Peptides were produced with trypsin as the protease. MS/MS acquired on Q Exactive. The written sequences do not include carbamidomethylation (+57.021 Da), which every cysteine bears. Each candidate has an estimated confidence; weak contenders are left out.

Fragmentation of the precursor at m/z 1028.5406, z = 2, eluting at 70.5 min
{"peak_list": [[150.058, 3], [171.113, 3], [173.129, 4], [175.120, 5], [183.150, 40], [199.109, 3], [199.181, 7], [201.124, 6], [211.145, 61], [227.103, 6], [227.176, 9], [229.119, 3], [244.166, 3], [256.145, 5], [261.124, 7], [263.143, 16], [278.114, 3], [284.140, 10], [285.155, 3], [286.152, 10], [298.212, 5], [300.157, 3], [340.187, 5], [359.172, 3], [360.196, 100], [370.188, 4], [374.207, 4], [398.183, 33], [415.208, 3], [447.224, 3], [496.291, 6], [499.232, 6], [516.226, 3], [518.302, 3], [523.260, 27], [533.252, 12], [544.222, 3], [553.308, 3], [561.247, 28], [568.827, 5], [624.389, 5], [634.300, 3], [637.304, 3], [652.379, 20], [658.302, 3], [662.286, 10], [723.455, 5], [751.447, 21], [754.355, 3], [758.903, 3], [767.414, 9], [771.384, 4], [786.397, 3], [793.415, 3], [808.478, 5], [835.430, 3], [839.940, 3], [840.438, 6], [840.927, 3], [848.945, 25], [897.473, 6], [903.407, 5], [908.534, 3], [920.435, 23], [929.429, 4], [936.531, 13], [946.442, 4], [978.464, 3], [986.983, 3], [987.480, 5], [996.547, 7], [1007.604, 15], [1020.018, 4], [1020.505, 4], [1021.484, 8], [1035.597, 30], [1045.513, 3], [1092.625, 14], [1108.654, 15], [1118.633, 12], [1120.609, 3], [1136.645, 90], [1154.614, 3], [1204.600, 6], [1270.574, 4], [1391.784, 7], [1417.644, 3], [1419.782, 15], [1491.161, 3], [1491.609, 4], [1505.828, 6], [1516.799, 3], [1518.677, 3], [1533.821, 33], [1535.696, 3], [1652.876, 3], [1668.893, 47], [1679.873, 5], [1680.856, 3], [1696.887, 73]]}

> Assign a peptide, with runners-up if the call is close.
REPLGVVGQVTPWNYPLM (secure)

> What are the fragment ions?
360.196 is y3, 1136.645 is b11, 1696.887 is b15, 211.145 is internal-PL, 1668.893 is a15, 183.150 is internal-PL-CO, 398.183 is internal-PWN, 1533.821 is b14, 1035.597 is b10, 561.247 is internal-PWNY, 523.260 is y4, 848.945 is b15++, 920.435 is y7, 751.447 is b7, 652.379 is b6, 263.143 is y2, 1419.782 is b13, 1007.604 is a10, 1108.654 is a11, 936.531 is b9, 1118.633 is b11-H2O, 284.140 is internal-PW, 286.152 is b2, 767.414 is b14++, 1021.484 is y8, 1391.784 is a13, 261.124 is internal-YP, 499.232 is internal-TPWN, 201.124 is internal-VT, 227.103 is internal-EP, 897.473 is b16++, 496.291 is b4, 1505.828 is a14, 840.438 is b15-NH3++, 903.407 is y7-NH3, 723.455 is a7, 256.145 is internal-PW-CO, 1679.873 is b15-NH3, 624.389 is a6, 340.187 is internal-EPL, 568.827 is b11++, 771.384 is internal-PWNYPL, 374.207 is internal-YPL, 1020.018 is precursor-NH3++, 1020.505 is precursor-NH3++ iso1, 173.129 is internal-VT-CO, 171.113 is internal-LG, 1680.856 is b15-NH3 iso1, 840.927 is b15-NH3++ iso1, 199.109 is internal-TP, 518.302 is b10++, 637.304 is y5, 278.114 is internal-NY, 553.308 is b5, 839.940 is b15-H2O++, 758.903 is b14-NH3++, 1516.799 is b14-NH3, 150.058 is y1, 285.155 is internal-VGQ, 658.302 is internal-PWNYP, 908.534 is a9

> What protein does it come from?
Salicylaldehyde dehydrogenase (GPY51_03970, A0A6L9JIT4), residues 140 to 157.